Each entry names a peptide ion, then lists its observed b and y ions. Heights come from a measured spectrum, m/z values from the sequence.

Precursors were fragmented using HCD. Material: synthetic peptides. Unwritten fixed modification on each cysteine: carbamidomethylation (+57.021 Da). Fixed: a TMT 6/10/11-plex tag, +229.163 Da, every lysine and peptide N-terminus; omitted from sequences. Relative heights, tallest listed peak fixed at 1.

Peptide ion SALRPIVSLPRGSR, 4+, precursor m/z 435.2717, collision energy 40
  [175.119, 0.460] (y1+)
  [238.140, 0.040] (y4++)
  [262.151, 0.050] (y2+)
  [286.667, 0.130] (y5++)
  [317.202, 0.380] (b1+)
  [319.172, 0.380] (y3+)
  [329.216, 0.320] (b4++)
  [343.209, 0.030] (y6++)
  [361.221, 0.030] (y10+++)
  [377.742, 0.100] (b5++)
  [386.725, 0.140] (y7++)
  [388.239, 1.000] (b2+)
  [434.284, 0.470] (b6++)
  [436.259, 0.500] (y8++)
  [450.949, 0.030] (y12+++)
  [474.628, 0.070] (y13+++)
  [483.819, 0.300] (b7++)
  [492.801, 0.280] (y9++)
  [501.323, 0.420] (b3+)
  [521.989, 0.070] (b13+++)
  [527.335, 0.480] (b8++)
  [541.327, 0.850] (y10++)
  [572.326, 0.120] (y5+)
  [583.877, 0.070] (b9++)
  [685.410, 0.020] (y6+)
  [710.453, 0.030] (b11++)
  [711.439, 0.040] (y13++)
  [772.442, 0.140] (y7+)
  [782.480, 0.030] (b13++)
  [966.630, 0.020] (b7+)
  [1053.662, 0.050] (b8+)

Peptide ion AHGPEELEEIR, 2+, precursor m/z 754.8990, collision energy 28
  [175.119, 0.560] (y1+)
  [288.203, 1.000] (y2+)
  [301.207, 0.740] (b1+)
  [417.246, 0.270] (y3+)
  [425.716, 0.090] (b6++)
  [438.266, 0.670] (b2+)
  [482.258, 0.120] (b7++)
  [495.288, 0.310] (b3+)
  [546.288, 0.060] (y4+)
  [546.780, 0.120] (b8++)
  [604.799, 0.530] (y10++)
  [611.301, 0.480] (b9++)
  [659.372, 0.300] (y5+)
  [721.383, 0.220] (b5+)
  [788.415, 0.130] (y6+)
  [850.426, 0.170] (b6+)
  [963.510, 0.060] (b7+)
  [1014.510, 0.190] (y8+)
  [1071.532, 0.530] (y9+)
  [1092.552, 0.220] (b8+)
  [1208.591, 0.360] (y10+)
  [1221.595, 0.360] (b9+)
  [1334.679, 0.140] (b10+)

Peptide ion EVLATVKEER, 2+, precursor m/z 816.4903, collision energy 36
  [175.119, 0.480] (y1+)
  [304.162, 0.360] (y2+)
  [359.213, 1.000] (b1+)
  [433.204, 0.080] (y3+)
  [458.281, 0.670] (b2+)
  [571.365, 0.400] (b3+)
  [600.392, 0.090] (b7++)
  [637.388, 0.180] (y9++)
  [642.402, 0.330] (b4+)
  [664.913, 0.160] (b8++)
  [729.434, 0.260] (b9++)
  [743.450, 0.310] (b5+)
  [790.462, 0.170] (y4+)
  [842.518, 0.200] (b6+)
  [889.530, 0.150] (y5+)
  [990.578, 0.320] (y6+)
  [1061.615, 0.650] (y7+)
  [1174.699, 0.850] (y8+)
  [1199.776, 0.090] (b7+)
  [1273.768, 0.850] (y9+)
  [1328.819, 0.220] (b8+)
  [1457.862, 0.670] (b9+)

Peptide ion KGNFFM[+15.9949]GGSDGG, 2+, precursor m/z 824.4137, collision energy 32
  [133.061, 0.043] (y2+)
  [248.088, 0.109] (y3+)
  [335.120, 0.043] (y4+)
  [392.141, 0.043] (y5+)
  [449.163, 0.109] (y6+)
  [587.428, 0.239] (b1+)
  [596.198, 0.087] (y7+)
  [600.336, 0.435] (b6++)
  [628.847, 0.196] (b7++)
  [657.357, 0.304] (b8++)
  [700.873, 0.239] (b9++)
  [743.266, 0.022] (y8+)
  [758.387, 1.000] (b10++)
  [786.898, 0.174] (b11++)
  [905.561, 0.239] (b4+)
  [1052.629, 0.348] (b5+)
  [1199.665, 0.065] (b6+)
  [1256.686, 0.022] (b7+)
  [1313.708, 0.022] (b8+)

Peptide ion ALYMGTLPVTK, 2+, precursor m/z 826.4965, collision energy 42
  [301.207, 1.000] (b1+)
  [376.276, 0.430] (y1+)
  [414.291, 0.930] (b2+)
  [477.323, 0.520] (y2+)
  [576.392, 0.070] (y3+)
  [577.355, 0.600] (b3+)
  [673.445, 0.870] (y4+)
  [708.395, 0.240] (b4+)
  [765.417, 0.270] (b5+)
  [786.529, 0.110] (y5+)
  [866.464, 0.420] (b6+)
  [887.576, 0.020] (y6+)
  [944.598, 0.090] (y7+)
  [979.548, 0.140] (b7+)
  [1075.638, 0.050] (y8+)
  [1076.601, 0.020] (b8+)
  [1238.702, 0.030] (y9+)

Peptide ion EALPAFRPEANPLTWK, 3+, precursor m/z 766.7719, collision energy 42
  [359.213, 0.640] (b1+)
  [376.276, 0.560] (y1+)
  [430.250, 1.000] (b2+)
  [494.295, 0.020] (y6++)
  [507.800, 0.120] (b7++)
  [543.334, 0.970] (b3+)
  [556.327, 0.010] (b8++)
  [562.355, 0.410] (y2+)
  [594.335, 0.020] (y8++)
  [620.848, 0.100] (b9++)
  [640.387, 0.070] (b4+)
  [642.861, 0.030] (y9++)
  [656.367, 0.050] (b10++)
  [663.403, 0.400] (y3+)
  [711.424, 0.300] (b5+)
  [713.388, 0.210] (b11++)
  [761.914, 0.090] (b12++)
  [776.487, 0.070] (y4+)
  [794.446, 0.010] (y11++)
  [818.456, 0.080] (b13++)
  [858.492, 0.110] (b6+)
  [868.980, 0.040] (b14++)
  [873.540, 0.290] (y5+)
  [878.491, 0.130] (y13++)
  [935.033, 0.030] (y14++)
  [962.020, 0.010] (b15++)
  [970.551, 0.110] (y15++)
  [987.582, 0.050] (y6+)
  [1014.593, 0.020] (b7+)
  [1058.620, 0.050] (y7+)
  [1187.662, 0.010] (y8+)
  [1240.689, 0.040] (b9+)
  [1284.715, 0.080] (y9+)
  [1425.769, 0.040] (b11+)
  [1755.974, 0.010] (y13+)

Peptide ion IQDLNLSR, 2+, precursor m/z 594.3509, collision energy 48
  [175.119, 0.630] (y1+)
  [262.151, 0.120] (y2+)
  [343.254, 0.310] (b1+)
  [375.235, 0.070] (y3+)
  [471.313, 0.190] (b2+)
  [489.278, 0.050] (y4+)
  [586.340, 1.000] (b3+)
  [602.362, 0.380] (y5+)
  [699.424, 0.150] (b4+)
  [717.389, 0.030] (y6+)
  [813.467, 0.130] (b5+)
  [845.448, 0.040] (y7+)

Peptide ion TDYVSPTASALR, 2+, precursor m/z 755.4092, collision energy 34
  [175.119, 0.630] (y1+)
  [288.203, 0.040] (y2+)
  [331.218, 0.230] (b1+)
  [359.240, 0.040] (y3+)
  [446.245, 1.000] (b2+)
  [517.309, 0.040] (y5+)
  [609.308, 0.290] (b3+)
  [618.357, 0.020] (y6+)
  [708.377, 0.310] (b4+)
  [715.410, 0.180] (y7+)
  [795.409, 0.330] (b5+)
  [802.442, 0.230] (y8+)
  [901.510, 0.100] (y9+)
  [993.509, 0.040] (b7+)
  [1064.573, 0.350] (y10+)
  [1151.578, 0.040] (b9+)
  [1179.600, 0.090] (y11+)
  [1222.615, 0.050] (b10+)
  [1335.699, 0.040] (b11+)

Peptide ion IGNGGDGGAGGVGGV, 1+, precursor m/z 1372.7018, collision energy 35
  [343.254, 0.530] (b1+)
  [400.276, 0.250] (b2+)
  [514.319, 0.390] (b3+)
  [571.340, 0.190] (b4+)
  [628.362, 0.130] (b5+)
  [743.389, 1.000] (b6+)
  [800.410, 0.120] (b7+)
  [857.431, 0.350] (b8+)
  [928.469, 0.150] (b9+)
  [985.490, 0.230] (b10+)
  [1042.511, 0.460] (b11+)
  [1141.580, 0.140] (b12+)
  [1198.601, 0.130] (b13+)